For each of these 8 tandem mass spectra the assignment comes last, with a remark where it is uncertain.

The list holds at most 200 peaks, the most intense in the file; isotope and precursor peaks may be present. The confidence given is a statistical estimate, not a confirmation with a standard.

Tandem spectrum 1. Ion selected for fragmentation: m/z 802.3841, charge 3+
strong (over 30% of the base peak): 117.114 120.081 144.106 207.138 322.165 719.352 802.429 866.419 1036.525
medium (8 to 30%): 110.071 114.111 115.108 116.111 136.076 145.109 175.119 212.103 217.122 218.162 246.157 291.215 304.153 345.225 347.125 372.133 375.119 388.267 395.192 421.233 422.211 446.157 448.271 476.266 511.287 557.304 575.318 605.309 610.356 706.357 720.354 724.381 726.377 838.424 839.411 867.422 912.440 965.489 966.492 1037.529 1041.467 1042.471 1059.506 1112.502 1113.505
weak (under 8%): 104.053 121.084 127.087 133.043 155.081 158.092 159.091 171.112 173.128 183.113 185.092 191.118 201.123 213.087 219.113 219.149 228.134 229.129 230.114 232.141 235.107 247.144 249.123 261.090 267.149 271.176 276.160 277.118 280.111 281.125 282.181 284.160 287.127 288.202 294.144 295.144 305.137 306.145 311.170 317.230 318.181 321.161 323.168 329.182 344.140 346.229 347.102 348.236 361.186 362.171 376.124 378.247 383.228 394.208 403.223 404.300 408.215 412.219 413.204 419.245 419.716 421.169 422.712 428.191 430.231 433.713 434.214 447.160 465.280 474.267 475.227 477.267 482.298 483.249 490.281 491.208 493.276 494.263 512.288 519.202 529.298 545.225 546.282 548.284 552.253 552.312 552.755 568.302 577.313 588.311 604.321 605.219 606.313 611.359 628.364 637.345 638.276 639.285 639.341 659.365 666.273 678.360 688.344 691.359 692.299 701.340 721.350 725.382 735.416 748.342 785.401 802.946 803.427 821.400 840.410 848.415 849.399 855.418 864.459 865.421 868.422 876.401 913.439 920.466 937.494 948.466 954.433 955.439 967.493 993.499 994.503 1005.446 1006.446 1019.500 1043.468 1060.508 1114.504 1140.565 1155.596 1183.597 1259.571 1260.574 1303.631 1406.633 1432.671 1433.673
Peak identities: 175.12 y1; 288.20 y2; 419.25 y3; 490.28 y4; 637.35 y5; 724.38 y6; 839.41 y7; 954.43 y8; 1041.47 y9; 1112.50 y10; 1259.57 y11; 1406.63 y12; 230.11 b2; 329.18 b3; 430.23 b4; 529.30 b5; 628.36 b6; 158.09 y1-17; 271.18 y2-17; 821.40 y7-18; 212.10 b2-18; 213.09 b2-17; 311.17 b3-18; 412.22 b4-18; 413.20 b4-17; 511.29 b5-18; 610.36 b6-18; 306.15 internal-FAS; 372.13 internal-PGGC[Carbamidomethyl]; 421.17 internal-FASD; 519.20 internal-PGGC[Carbamidomethyl]F; 666.27 internal-PGGC[Carbamidomethyl]FF; 104.05 imm. M; 120.08 imm. F; 133.04 imm. C(cam); 114.11 reporter; 115.11 reporter; 116.11 reporter; 117.11 reporter; 121.08 imm. F iso1; 512.29 b5-18 iso1; 611.36 b6-18 iso1; 725.38 y6 iso1; 840.41 y7 iso1; 955.44 y8 iso1; 1042.47 y9 iso1; 1043.47 y9 iso2; 1113.51 y10 iso1; 1114.50 y10 iso2; 1260.57 y11 iso1
Interpretation: QTVTVVPGGC[Carbamidomethyl]FFASDDSFAMIR (prob. 99%)
Mods: carbamidomethylation on C10
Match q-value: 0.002

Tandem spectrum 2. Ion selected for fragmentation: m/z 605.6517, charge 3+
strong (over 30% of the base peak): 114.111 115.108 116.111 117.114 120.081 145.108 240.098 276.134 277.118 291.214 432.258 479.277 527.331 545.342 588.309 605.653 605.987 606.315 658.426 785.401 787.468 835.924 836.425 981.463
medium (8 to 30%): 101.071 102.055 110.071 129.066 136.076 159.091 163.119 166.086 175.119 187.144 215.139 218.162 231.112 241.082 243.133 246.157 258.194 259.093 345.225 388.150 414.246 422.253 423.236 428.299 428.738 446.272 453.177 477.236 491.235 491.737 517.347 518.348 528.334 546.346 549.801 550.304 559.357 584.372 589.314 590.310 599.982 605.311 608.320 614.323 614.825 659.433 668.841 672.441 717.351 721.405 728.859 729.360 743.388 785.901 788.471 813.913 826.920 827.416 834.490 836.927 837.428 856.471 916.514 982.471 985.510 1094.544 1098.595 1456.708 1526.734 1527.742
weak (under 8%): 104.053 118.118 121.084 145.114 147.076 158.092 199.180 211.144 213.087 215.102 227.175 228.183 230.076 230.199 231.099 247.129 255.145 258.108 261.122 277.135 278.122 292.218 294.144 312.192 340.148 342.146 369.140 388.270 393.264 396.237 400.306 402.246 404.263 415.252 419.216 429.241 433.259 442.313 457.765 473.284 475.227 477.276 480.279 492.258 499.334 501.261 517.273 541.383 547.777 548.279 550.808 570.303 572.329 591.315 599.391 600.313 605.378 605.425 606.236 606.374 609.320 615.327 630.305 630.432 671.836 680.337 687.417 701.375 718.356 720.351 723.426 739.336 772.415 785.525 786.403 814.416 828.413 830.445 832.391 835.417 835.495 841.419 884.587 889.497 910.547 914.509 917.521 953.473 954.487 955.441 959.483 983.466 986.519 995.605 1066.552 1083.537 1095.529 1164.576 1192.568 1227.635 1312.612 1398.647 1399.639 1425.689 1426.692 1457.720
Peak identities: 291.21 y1; 422.25 y2; 479.28 y3; 608.32 y4; 721.41 y5; 834.49 y6; 985.51 y7; 1098.60 y8; 549.80 y8^2; 1227.64 y9; 614.32 y9^2; 671.84 y10^2; 1456.71 y11; 728.86 y11^2; 785.40 y12^2; 246.16 b1; 473.28 b3; 588.31 b4; 717.35 b5; 830.45 b6; 981.46 b7; 1094.54 b8; 590.31 y4-18; 720.35 y11-17^2; 570.30 b4-18; 218.16 a1; 953.47 a7; 1066.55 a8; 599.98 precursor-17^3; 605.65 precursor^3; 102.06 imm. E; 104.05 imm. M; 145.11 cleaved tag; 114.11 reporter; 115.11 reporter; 116.11 reporter; 117.11 reporter; 118.12 reporter iso1; 292.22 y1 iso1; 480.28 y3 iso1; 550.30 y8^2 iso1; 550.81 y8^2 iso2; 589.31 b4 iso1; 591.32 y4-18 iso1; 600.31 precursor-17^3 iso1; 605.99 precursor^3 iso1; 609.32 y4 iso1; 614.83 y9^2 iso1; 615.33 y9^2 iso2; 718.36 b5 iso1; 729.36 y11^2 iso1; 785.90 y12^2 iso1; 786.40 y12^2 iso2; 835.50 y6 iso1; 982.47 b7 iso1; 983.47 b7 iso2; 986.52 y7 iso1; 1457.72 y11 iso1
Interpretation: [iTRAQ4plex]-TLNDELEIIEGMK[iTRAQ4plex], carrying a sodium ion in place of a proton (+21.982 Da) at an undetermined site (prob. 90%)

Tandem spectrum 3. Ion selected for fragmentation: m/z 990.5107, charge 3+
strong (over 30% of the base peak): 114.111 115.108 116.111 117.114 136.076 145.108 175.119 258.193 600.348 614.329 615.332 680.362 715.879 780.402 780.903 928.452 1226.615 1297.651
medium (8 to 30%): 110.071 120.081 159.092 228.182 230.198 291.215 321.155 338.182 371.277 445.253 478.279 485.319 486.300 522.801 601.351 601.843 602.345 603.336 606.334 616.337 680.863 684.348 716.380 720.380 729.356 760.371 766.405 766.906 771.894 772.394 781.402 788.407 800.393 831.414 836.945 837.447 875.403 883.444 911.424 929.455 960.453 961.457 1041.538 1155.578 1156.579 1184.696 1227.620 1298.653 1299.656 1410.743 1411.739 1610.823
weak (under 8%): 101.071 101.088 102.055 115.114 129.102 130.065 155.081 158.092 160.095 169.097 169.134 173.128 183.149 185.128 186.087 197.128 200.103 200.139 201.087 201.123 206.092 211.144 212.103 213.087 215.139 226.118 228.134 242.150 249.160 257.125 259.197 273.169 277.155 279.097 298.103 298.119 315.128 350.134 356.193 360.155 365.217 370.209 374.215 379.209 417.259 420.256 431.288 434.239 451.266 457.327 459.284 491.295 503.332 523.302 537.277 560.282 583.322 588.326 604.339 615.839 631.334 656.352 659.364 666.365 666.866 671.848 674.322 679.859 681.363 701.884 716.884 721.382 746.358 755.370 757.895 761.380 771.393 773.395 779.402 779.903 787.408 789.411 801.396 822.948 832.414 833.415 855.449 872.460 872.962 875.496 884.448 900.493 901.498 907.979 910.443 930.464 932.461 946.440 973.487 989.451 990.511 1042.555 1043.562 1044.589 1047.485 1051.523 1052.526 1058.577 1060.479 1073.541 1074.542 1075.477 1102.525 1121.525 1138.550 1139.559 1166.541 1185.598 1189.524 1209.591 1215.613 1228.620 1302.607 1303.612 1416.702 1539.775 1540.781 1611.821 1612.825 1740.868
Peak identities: 175.12 y1; 338.18 y2; 451.27 y3; 614.33 y4; 729.36 y5; 800.39 y6; 928.45 y7; 1041.54 y8; 1155.58 y9; 1226.62 y10; 1297.65 y11; 1410.74 y12; 1539.78 y13; 1610.82 y14; 1185.60 y19^2; 258.19 b1; 371.28 b2; 485.32 b3; 600.35 b4; 772.39 b6; 1044.59 b7; 522.80 b7^2; 680.36 b9^2; 715.88 b10^2; 780.40 b11^2; 836.95 b12^2; 872.46 b13^2; 907.98 b14^2; 158.09 y1-17; 321.16 y2-17; 434.24 y3-17; 910.44 y7-18; 911.42 y7-17; 1138.55 y9-17; 1209.59 y10-17; 583.32 b4-17; 755.37 b6-17; 671.85 b9-17^2; 771.39 b11-18^2; 771.89 b11-17^2; 230.20 a1; 457.33 a3; 990.51 precursor^3; 185.13 internal-IA; 186.09 internal-AN; 200.10 internal-QA; 200.14 internal-LN-28; 201.09 internal-EA; 228.13 internal-LN; 242.15 internal-IQ; 249.16 internal-YL-28; 257.13 internal-AAN; 277.16 internal-YL; 279.10 internal-DY; 315.13 internal-QAD; 350.13 internal-ADY; 356.19 internal-NIQ; 370.21 internal-IAAN; 431.29 internal-K[iTRAQ4plex]W-28; 445.25 internal-GDK[iTRAQ4plex]; 459.28 internal-K[iTRAQ4plex]W; 560.28 internal-N[Deamidated]GDK[iTRAQ4plex]; 588.33 internal-K[iTRAQ4plex]WE; 631.33 internal-GDK[iTRAQ4plex]W; 659.36 internal-K[iTRAQ4plex]WEA; 101.07 imm. Q; 102.06 imm. E; 136.08 imm. Y; 159.09 imm. W; 145.11 cleaved tag; 114.11 reporter; 115.11 reporter; 115.11 reporter; 116.11 reporter; 117.11 reporter; 160.10 imm. W iso1; 259.20 b1 iso1; 523.30 b7^2 iso1; 601.35 b4 iso1; 615.33 y4 iso1; 616.34 y4 iso2; 680.86 b9^2 iso1; 681.36 b9^2 iso2; 716.38 b10^2 iso1; 716.88 b10^2 iso2; 773.40 b6 iso1; 780.90 b11^2 iso1; 781.40 b11^2 iso2; 801.40 y6 iso1; 837.45 b12^2 iso1; 872.96 b13^2 iso1; 929.46 y7 iso1; 930.46 y7 iso2; 1139.56 y9-17 iso1; 1156.58 y9 iso1; 1227.62 y10 iso1; 1228.62 y10 iso2; 1298.65 y11 iso1; 1299.66 y11 iso2; 1411.74 y12 iso1; 1540.78 y13 iso1; 1611.82 y14 iso1; 1612.83 y14 iso2
Interpretation: [iTRAQ4plex]-LLNN[Deamidated]GDK[iTRAQ4plex]WEAEIAANIQADYLYR (prob. 98%)
Mods: an iTRAQ 4-plex tag on the N-terminus, deamidation on N4 and an iTRAQ 4-plex tag on K7
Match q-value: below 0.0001

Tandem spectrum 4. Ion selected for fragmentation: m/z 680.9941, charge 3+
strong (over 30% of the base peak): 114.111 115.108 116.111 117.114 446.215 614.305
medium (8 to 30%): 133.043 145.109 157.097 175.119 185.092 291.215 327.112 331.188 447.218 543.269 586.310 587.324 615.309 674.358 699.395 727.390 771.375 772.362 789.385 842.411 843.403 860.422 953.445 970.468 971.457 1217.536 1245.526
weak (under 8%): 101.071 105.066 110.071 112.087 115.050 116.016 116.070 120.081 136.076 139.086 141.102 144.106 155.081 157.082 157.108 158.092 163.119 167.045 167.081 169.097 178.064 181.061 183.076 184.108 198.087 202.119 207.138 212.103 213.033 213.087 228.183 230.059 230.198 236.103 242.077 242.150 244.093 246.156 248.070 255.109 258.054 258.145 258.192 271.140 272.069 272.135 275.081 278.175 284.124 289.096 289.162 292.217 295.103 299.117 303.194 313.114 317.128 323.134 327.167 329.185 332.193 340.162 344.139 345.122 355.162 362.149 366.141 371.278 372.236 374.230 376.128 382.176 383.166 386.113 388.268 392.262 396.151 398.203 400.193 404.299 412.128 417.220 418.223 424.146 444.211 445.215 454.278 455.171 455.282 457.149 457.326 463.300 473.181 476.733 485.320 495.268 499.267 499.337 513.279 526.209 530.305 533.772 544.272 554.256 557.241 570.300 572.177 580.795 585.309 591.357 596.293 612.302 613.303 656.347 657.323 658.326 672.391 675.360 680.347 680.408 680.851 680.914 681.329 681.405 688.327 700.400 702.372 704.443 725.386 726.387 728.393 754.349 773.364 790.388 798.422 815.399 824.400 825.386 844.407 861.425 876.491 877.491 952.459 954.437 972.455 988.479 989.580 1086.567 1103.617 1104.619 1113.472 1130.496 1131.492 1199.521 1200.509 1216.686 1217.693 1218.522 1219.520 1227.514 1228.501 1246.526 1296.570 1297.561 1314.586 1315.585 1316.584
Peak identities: none made
Interpretation: no reliable match

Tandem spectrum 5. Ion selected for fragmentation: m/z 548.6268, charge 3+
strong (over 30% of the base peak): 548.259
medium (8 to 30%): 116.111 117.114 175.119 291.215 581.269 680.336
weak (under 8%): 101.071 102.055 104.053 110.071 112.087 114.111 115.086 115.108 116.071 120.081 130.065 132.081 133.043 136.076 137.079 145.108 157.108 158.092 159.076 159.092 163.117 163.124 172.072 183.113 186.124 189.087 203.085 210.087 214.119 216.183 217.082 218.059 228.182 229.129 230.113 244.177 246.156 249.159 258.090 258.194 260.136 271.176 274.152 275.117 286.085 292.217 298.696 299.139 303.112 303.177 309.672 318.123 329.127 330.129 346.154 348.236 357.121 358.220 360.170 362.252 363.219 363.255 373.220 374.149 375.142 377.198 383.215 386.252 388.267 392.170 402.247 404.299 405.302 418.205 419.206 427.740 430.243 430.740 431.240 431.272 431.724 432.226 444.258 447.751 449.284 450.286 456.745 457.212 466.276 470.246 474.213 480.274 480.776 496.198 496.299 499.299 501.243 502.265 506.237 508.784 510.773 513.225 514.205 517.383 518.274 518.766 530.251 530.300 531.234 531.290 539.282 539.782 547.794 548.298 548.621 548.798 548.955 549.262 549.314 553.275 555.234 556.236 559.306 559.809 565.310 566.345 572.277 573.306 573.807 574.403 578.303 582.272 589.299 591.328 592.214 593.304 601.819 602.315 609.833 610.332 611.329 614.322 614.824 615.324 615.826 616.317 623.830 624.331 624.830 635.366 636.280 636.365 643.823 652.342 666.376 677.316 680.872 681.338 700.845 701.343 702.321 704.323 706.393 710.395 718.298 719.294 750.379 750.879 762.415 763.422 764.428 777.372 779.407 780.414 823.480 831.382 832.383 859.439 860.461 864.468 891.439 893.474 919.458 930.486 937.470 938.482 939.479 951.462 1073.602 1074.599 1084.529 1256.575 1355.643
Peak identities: 291.22 y1; 362.25 y2; 449.28 y3; 635.37 y4; 763.42 y6; 864.47 y7; 303.18 b2; 418.21 b3; 581.27 b4; 680.34 b5; 779.41 b6; 937.47 b8; 431.27 y3-18; 309.67 y4-17^2; 919.46 b8-18; 553.28 a4; 652.34 a5; 548.30 precursor^3; 230.11 internal-TGA; 136.08 imm. Y; 159.09 imm. W; 145.11 cleaved tag; 114.11 reporter; 115.11 reporter; 116.11 reporter; 117.11 reporter; 137.08 imm. Y iso1; 292.22 y1 iso1; 363.26 y2 iso1; 419.21 b3 iso1; 450.29 y3 iso1; 582.27 b4 iso1; 636.37 y4 iso1; 681.34 b5 iso1; 764.43 y6 iso1; 780.41 b6 iso1
Interpretation: [iTRAQ4plex]-SADYVVTGAWSAK[iTRAQ4plex] with an M+1 precursor (prob. 99%)
Mods: an iTRAQ 4-plex tag on the N-terminus and an iTRAQ 4-plex tag on K13
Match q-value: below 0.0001

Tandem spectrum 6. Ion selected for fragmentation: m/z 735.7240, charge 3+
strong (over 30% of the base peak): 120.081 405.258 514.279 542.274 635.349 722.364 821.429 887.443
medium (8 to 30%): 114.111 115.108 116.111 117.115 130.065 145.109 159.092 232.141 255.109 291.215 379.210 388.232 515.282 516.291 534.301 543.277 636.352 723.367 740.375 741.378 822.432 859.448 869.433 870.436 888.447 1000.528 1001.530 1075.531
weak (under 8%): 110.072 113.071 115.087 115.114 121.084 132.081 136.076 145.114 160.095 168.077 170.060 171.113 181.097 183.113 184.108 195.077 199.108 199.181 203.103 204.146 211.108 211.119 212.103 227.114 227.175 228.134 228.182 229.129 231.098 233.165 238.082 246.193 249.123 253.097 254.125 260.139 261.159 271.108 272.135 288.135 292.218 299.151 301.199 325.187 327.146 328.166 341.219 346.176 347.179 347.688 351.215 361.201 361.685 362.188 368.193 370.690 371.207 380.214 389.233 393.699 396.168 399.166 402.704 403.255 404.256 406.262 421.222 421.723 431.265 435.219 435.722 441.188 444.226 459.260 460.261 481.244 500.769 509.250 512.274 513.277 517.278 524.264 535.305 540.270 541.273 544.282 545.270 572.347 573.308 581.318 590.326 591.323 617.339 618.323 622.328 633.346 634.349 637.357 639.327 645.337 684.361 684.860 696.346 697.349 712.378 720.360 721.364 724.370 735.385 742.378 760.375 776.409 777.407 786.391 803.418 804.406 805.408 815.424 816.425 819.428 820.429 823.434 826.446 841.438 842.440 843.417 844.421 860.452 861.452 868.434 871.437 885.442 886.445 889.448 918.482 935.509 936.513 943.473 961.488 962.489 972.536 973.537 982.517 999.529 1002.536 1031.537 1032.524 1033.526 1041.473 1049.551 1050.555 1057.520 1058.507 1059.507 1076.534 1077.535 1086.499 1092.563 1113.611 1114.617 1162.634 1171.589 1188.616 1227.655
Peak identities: 291.22 y1; 405.26 y2; 534.30 y3; 635.35 y4; 821.43 y5; 1092.56 y7; 232.14 b1; 379.21 b2; 542.27 b3; 639.33 b4; 740.38 b5; 887.44 b6; 1000.53 b7; 1113.61 b8; 388.23 y2-17; 516.29 y3-18; 517.28 y3-17; 617.34 y4-18; 618.32 y4-17; 803.42 y5-18; 804.41 y5-17; 402.70 y5-17^2; 1075.53 y7-17; 1188.62 y8-17; 361.20 b2-18; 524.26 b3-18; 722.36 b5-18; 869.43 b6-18; 982.52 b7-18; 684.36 b10-17^2; 204.15 a1; 351.22 a2; 514.28 a3; 712.38 a5; 859.45 a6; 972.54 a7; 171.11 internal-PT-28; 181.10 internal-PT-18; 199.11 internal-PT; 199.18 internal-LI-28; 203.10 internal-TE-28; 227.18 internal-LI; 231.10 internal-TE; 233.17 internal-FL-28; 249.12 internal-TF; 260.14 internal-WT-28; 261.16 internal-FL; 272.14 internal-N[Deamidated]R; 288.14 internal-WT; 328.17 internal-PTF-18; 346.18 internal-PTF; 459.26 internal-PTFL; 572.35 internal-PTFLI; 120.08 imm. F; 136.08 imm. Y; 159.09 imm. W; 145.11 cleaved tag; 114.11 reporter; 115.11 reporter; 115.11 reporter; 116.11 reporter; 117.12 reporter; 121.08 imm. F iso1; 160.10 imm. W iso1; 292.22 y1 iso1; 347.18 internal-PTF iso1; 380.21 b2 iso1; 389.23 y2-17 iso1; 406.26 y2 iso1; 460.26 internal-PTFL iso1; 515.28 a3 iso1; 535.31 y3 iso1; 543.28 b3 iso1; 544.28 b3 iso2; 636.35 y4 iso1; 637.36 y4 iso2; 684.86 b10-17^2 iso1; 723.37 b5-18 iso1; 724.37 b5-18 iso2; 741.38 b5 iso1; 742.38 b5 iso2; 805.41 y5-17 iso1; 822.43 y5 iso1; 823.43 y5 iso2; 860.45 a6 iso1; 861.45 a6 iso2; 870.44 b6-18 iso1; 871.44 b6-18 iso2; 888.45 b6 iso1; 889.45 b6 iso2; 973.54 a7 iso1; 1001.53 b7 iso1; 1002.54 b7 iso2; 1076.53 y7-17 iso1; 1077.54 y7-17 iso2; 1114.62 b8 iso1
Interpretation: [iTRAQ4plex]-SFYPTFLIN[Deamidated]RWTENK[iTRAQ4plex] (prob. 90%)
Mods: an iTRAQ 4-plex tag on the N-terminus, deamidation on N9 and an iTRAQ 4-plex tag on K15

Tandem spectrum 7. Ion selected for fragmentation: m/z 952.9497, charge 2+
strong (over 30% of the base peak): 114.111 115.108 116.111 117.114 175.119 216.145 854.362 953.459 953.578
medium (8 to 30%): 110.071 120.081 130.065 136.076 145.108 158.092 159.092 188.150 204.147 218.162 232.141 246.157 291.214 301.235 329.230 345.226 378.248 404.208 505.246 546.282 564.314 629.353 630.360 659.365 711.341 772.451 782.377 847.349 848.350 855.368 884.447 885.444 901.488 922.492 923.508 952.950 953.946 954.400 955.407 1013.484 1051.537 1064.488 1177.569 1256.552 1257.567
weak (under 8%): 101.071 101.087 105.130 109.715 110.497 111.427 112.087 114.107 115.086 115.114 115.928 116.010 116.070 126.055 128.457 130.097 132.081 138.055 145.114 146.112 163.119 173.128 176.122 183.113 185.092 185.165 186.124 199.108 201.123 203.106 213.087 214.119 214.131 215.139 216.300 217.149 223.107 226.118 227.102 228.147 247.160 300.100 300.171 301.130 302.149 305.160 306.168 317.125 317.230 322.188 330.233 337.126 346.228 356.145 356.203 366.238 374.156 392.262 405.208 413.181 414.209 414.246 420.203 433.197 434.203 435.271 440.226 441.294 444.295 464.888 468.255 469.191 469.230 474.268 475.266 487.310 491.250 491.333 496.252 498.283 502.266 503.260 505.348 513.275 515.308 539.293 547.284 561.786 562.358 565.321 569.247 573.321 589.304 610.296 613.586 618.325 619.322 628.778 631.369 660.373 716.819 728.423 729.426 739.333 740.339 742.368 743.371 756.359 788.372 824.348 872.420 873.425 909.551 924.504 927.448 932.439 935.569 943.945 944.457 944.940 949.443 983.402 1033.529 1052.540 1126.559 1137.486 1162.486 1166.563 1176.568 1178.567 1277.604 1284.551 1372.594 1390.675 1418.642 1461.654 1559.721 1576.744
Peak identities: 175.12 y1; 322.19 y2; 435.27 y3; 922.49 y7; 1051.54 y8; 1166.56 y9; 232.14 b1; 345.23 b2; 496.25 b3; 610.30 b4; 739.33 b5; 854.36 b6; 983.40 b7; 1137.49 b9; 1284.55 b10; 158.09 y1-17; 305.16 y2-17; 1033.53 y8-18; 1277.60 y10-18; 204.15 a1; 317.23 a2; 468.26 a3; 711.34 a5; 955.41 a7; 1256.55 a10; 943.95 precursor-18^2; 952.95 precursor^2; 302.15 internal-PGF; 112.09 imm. R-17; 120.08 imm. F; 159.09 imm. W; 145.11 cleaved tag; 114.11 reporter; 114.11 reporter; 115.11 reporter; 115.11 reporter; 116.11 reporter; 117.11 reporter; 146.11 cleaved tag iso1; 176.12 y1 iso1; 346.23 b2 iso1; 740.34 b5 iso1; 855.37 b6 iso1; 953.46 precursor^2 iso1; 1052.54 y8 iso1
Interpretation: [iTRAQ4plex]-SLENEDEPGFWLFR and a sodium ion in place of a proton (+21.982 Da), position not fixed by the fragments (prob. 90%)

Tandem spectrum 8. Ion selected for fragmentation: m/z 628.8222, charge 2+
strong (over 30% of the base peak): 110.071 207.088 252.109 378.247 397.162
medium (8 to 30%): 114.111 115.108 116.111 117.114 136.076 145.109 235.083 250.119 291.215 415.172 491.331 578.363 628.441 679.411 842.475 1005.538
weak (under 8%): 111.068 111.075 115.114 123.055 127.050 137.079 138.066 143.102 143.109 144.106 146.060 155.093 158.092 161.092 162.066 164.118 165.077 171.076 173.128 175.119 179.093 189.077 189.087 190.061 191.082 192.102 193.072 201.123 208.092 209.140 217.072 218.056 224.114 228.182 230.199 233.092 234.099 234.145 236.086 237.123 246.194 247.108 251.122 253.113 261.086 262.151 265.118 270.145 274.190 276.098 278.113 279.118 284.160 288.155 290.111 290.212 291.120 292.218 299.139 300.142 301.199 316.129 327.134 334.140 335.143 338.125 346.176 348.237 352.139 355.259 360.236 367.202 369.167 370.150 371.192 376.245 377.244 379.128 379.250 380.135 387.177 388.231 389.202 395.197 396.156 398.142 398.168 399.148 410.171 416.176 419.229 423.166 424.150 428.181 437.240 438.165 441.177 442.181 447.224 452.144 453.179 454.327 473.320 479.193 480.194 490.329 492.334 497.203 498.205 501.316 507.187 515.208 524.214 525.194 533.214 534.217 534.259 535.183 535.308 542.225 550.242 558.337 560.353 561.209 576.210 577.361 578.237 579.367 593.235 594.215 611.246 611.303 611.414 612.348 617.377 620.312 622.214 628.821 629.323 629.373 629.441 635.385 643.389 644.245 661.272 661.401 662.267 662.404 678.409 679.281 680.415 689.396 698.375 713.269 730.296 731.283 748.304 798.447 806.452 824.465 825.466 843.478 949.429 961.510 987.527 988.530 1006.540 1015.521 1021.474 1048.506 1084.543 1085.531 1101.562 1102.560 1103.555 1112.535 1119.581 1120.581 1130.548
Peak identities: 291.22 y1; 378.25 y2; 491.33 y3; 578.36 y4; 679.41 y5; 842.48 y6; 1005.54 y7; 1119.58 y8; 252.11 b2; 415.17 b3; 578.24 b4; 679.28 b5; 274.19 y1-17; 360.24 y2-18; 473.32 y3-18; 560.35 y4-18; 661.40 y5-18; 824.47 y6-18; 987.53 y7-18; 1101.56 y8-18; 1102.56 y8-17; 234.10 b2-18; 235.08 b2-17; 397.16 b3-18; 398.14 b3-17; 561.21 b4-17; 661.27 b5-18; 748.30 b6-18; 224.11 a2; 387.18 a3; 550.24 a4; 620.31 precursor-17^2; 628.82 precursor^2; 161.09 internal-TS-28; 171.08 internal-TS-18; 173.13 internal-SI-28; 189.09 internal-TS; 201.12 internal-SI; 237.12 internal-YT-28; 247.11 internal-YT-18; 250.12 internal-NY-28; 265.12 internal-YT; 270.15 internal-SIS-18; 278.11 internal-NY; 288.16 internal-SIS; 299.14 internal-YY-28; 327.13 internal-YY; 389.20 internal-TSIS; 410.17 internal-YYT-18; 428.18 internal-YYT; 441.18 internal-NYY; 542.23 internal-NYYT; 110.07 imm. H; 136.08 imm. Y; 145.11 cleaved tag; 114.11 reporter; 115.11 reporter; 115.11 reporter; 116.11 reporter; 117.11 reporter; 111.08 imm. H iso1; 137.08 imm. Y iso1; 236.09 b2-17 iso1; 251.12 internal-NY-28 iso1; 253.11 b2 iso1; 279.12 internal-NY iso1; 292.22 y1 iso1; 300.14 internal-YY-28 iso1; 379.25 y2 iso1; 398.17 b3-18 iso1; 399.15 b3-17 iso1; 416.18 b3 iso1; 442.18 internal-NYY iso1; 492.33 y3 iso1; 579.37 y4 iso1; 662.40 y5-18 iso1; 680.42 y5 iso1; 825.47 y6-18 iso1; 843.48 y6 iso1; 988.53 y7-18 iso1; 1006.54 y7 iso1; 1103.56 y8-17 iso1; 1120.58 y8 iso1
Interpretation: HNYYTSISK[iTRAQ4plex] (prob. 99%)
Mods: an iTRAQ 4-plex tag on K9
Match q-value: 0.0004

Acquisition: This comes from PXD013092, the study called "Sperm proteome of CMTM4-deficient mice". The sample originates from Mus musculus. Conditions of this sample: material: sperm; itraq mix: Cmtm4 knockout and wild type. Cleaved with trypsin. These spectra were measured on Q Exactive.